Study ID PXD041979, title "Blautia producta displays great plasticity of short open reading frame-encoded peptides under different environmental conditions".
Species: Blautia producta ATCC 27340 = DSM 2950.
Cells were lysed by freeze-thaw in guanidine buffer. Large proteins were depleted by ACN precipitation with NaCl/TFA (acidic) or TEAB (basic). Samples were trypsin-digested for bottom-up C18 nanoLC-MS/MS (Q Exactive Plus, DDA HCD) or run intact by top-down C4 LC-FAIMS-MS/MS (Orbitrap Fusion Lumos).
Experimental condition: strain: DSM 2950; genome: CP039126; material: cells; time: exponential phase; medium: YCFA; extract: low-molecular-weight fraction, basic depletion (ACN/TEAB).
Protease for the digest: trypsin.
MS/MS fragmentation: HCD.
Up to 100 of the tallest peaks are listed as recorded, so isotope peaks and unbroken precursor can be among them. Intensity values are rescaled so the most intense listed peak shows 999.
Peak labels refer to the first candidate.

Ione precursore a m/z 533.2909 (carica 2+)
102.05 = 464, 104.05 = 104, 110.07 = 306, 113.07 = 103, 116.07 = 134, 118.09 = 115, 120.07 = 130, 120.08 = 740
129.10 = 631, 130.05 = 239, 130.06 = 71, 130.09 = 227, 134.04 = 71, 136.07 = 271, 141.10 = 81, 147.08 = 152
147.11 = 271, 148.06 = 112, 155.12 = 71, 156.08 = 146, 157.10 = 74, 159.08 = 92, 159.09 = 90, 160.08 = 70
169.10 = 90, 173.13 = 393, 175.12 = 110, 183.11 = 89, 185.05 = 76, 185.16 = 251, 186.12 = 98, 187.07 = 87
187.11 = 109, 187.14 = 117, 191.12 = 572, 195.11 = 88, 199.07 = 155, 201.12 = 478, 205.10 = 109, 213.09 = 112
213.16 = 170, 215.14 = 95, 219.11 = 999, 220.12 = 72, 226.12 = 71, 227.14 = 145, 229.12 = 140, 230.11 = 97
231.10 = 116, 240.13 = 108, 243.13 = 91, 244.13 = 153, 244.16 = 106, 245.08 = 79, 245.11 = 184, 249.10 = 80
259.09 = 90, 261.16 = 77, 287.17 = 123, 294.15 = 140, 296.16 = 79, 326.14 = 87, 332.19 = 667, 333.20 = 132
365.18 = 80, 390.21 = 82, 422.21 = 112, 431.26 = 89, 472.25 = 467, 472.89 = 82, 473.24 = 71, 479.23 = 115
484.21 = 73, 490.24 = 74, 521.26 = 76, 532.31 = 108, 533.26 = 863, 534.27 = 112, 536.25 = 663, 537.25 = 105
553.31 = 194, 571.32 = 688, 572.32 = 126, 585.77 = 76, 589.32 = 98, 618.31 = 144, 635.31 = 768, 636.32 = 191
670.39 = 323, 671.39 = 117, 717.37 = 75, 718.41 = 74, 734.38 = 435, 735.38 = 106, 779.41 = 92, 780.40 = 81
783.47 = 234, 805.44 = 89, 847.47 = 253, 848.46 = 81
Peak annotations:
147.11 → y1 +K
294.15 → y2 +M[Oxidation]
365.18 → y3 +A
422.21 → y4 +G
479.23 → y5 +G
536.25 → y6 +G
635.31 → y7 +V
734.38 → y8 +V
847.47 → y9 +L
219.11 → b2 +AF
332.19 → b3 +L
431.26 → b4 +V
129.10 → y1-H2O
130.09 → y1-NH3
472.25 → y6-CH4SO
571.32 → y7-CH4SO
670.39 → y8-CH4SO
717.37 → y8-NH3
783.47 → y9-CH4SO
191.12 → a2
104.05 → imm(M)
120.08 → imm(F)
220.12 → b2 M+1
333.20 → b3 M+1
537.25 → y6 M+1
572.32 → y7-CH4SO M+1
636.32 → y7 M+1
671.39 → y8-CH4SO M+1
735.38 → y8 M+1
Top hit: AFLVVGGGAM[Oxidation]K (prob. 0.99)
Modifications: oxidation on M10 | Chemical formula: C48H80N12O13S | Calculated monoisotopic mass: 1064.5689 Da | Mass error: -1.5 ppm | Cleavages seen: 9 of 10 | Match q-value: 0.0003 | Species: Blautia producta | Neutral mass: 1064.567 Da | Stretches of unproven order: A1-F2